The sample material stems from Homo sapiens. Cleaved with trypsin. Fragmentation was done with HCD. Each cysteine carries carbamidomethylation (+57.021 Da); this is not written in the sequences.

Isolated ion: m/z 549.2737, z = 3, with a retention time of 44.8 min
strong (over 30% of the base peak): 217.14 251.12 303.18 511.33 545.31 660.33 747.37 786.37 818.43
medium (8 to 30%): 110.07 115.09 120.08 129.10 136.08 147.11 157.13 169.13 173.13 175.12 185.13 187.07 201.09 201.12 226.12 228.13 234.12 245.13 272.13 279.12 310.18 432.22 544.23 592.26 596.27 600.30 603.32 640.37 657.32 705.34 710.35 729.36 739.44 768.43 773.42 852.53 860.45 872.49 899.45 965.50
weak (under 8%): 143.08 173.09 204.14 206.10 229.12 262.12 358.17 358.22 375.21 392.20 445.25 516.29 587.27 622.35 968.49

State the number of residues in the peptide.
14 residues.

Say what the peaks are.
* 175.12 = y1
* 303.18 = y2
* 432.22 = y3
* 545.31 = y4
* 660.33 = y5
* 747.37 = y6
* 860.45 = y7
* 600.30 = b5
* 657.32 = b6
* 786.37 = b7
* 899.45 = b8
* 729.36 = y6-H2O
* 226.12 = b2-NH3

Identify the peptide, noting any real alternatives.
NKDLEGQ(deam)LSDLEQR 0.99

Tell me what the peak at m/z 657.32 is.
The peak at m/z 657.32 is assigned to b6, which represents the first 6 residues (NKDLEG), charge 1+.

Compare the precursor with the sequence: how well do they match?
m/z calculated: 549.2724. Resulting error: +2.3 ppm.

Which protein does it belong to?
Homer protein homolog 1 (HOMER1, Q86YM7), residues 298 to 311.

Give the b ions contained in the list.
b5, b6, b7 and b8.